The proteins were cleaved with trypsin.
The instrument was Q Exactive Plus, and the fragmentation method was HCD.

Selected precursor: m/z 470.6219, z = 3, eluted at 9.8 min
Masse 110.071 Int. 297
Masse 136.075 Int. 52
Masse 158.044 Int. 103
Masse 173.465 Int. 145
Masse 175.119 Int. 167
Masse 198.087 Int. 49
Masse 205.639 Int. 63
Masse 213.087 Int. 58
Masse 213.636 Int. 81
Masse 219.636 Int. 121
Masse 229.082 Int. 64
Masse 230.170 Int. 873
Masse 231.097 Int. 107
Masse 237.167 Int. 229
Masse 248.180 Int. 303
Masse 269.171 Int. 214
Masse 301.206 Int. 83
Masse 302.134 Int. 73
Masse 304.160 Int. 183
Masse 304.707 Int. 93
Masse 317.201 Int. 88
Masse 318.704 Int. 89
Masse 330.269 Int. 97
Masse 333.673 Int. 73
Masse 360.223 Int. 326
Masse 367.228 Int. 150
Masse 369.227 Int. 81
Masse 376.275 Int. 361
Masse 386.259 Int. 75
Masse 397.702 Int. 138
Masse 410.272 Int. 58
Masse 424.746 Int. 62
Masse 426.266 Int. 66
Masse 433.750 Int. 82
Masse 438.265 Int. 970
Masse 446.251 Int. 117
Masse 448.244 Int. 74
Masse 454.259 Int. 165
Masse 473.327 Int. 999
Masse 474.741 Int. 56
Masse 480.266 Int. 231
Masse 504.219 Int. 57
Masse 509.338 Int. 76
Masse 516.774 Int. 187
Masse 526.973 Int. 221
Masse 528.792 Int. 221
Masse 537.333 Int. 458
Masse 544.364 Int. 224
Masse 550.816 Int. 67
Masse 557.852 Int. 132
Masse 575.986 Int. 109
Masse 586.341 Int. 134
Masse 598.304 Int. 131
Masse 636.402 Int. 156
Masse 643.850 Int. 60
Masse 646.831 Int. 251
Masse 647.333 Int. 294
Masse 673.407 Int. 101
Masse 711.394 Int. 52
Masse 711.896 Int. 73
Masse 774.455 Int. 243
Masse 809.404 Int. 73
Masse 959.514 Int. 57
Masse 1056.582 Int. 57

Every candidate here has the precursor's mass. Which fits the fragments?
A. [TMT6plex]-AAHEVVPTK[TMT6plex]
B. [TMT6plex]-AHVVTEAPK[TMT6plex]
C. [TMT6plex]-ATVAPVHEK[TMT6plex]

[TMT6plex]-AHVVTEAPK[TMT6plex], candidate B. Ion types: b and y; matched: 2 for A, 15 for B and 2 for C.

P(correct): 99%
Assigned peaks:
110.071  immonium H
213.087  int. TE-18
219.636  b2(2+)
230.170  cleaved tag
231.097  int. TE
237.167  y2(2+)
269.171  b3(2+)
301.206  b1
302.134  int. TEA
318.704  b4(2+)
360.223  b5-18(2+)
369.227  b5(2+)
376.275  y1
410.272  a2
424.746  b6-18(2+)
433.750  b6(2+)
438.265  b2
473.327  y2
509.338  a3
537.333  b3
544.364  y3
636.402  b4
673.407  y4
774.455  y5